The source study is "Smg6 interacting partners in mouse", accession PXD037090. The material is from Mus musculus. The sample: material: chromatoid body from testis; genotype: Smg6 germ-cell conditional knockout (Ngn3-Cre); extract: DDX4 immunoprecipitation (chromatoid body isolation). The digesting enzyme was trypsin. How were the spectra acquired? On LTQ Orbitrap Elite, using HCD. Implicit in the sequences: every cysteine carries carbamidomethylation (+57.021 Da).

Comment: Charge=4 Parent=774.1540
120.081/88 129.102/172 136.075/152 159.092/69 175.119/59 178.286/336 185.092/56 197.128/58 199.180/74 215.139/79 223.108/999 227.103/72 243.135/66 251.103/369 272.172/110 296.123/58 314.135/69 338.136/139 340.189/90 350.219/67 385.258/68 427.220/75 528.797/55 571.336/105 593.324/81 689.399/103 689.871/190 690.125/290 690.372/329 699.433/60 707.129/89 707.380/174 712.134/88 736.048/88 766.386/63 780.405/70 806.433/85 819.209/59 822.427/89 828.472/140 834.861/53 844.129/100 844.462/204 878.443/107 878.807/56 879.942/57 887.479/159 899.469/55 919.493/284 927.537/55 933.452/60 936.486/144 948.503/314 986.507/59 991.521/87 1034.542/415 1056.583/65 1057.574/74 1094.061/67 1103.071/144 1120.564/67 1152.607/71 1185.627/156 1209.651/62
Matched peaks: 136.075 is Imm-Y | 159.092 is Imm-W | 175.119 is y1 | 185.092 is internal-SP | 197.128 is internal-PV | 215.139 is internal-EL-CO | 223.108 is a2 | 227.103 is internal-PE | 243.135 is internal-EL | 251.103 is b2 | 272.172 is y2 | 296.123 is internal-SPE-H2O | 314.135 is internal-SPE | 338.136 is b3 | 340.189 is internal-PEL | 350.219 is y5(2+) | 385.258 is y3 | 427.220 is internal-SPEL | 528.797 is y8(2+) | 571.336 is y4 | 593.324 is y9(2+) | 689.399 is internal-PELIVH | 689.871 is y24(4+) | 690.125 is y24(4+) 13C | 690.372 is y24(4+) 13C2 | 699.433 is y5 | 806.433 is y21(3+) | 822.427 is y14(2+) | 828.472 is y6 | 844.129 is y22(3+) | 844.462 is y22(3+) 13C | 879.942 is y15(2+) | 919.493 is y24(3+) | 927.537 is y7 | 936.486 is y16(2+) | 948.503 is y25(3+) | 1034.542 is y18(2+) | 1056.583 is y8 | 1094.061 is y19-H2O(2+) | 1103.071 is y19(2+) | 1152.607 is y20(2+) | 1185.627 is y9
First choice: SYSPELIVHPVLDSSNAVEEVEKWLPR
ID confidence: 0.99
Elemental formula: C140H217N35O44 | Theoretical neutral mass: 3092.5819 Da | Mass error: +1.6 ppm | Intensity explained: 75% | Cleavages seen: 19 of 26 | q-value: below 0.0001 | From protein: ATP-dependent (S)-NAD(P)H-hydrate dehydratase (Naxd, Q9CZ42) | Taxon: Mus musculus | Residues whose order the peaks leave open: S1-Y2, P4-E5, P10-V11, S14-V18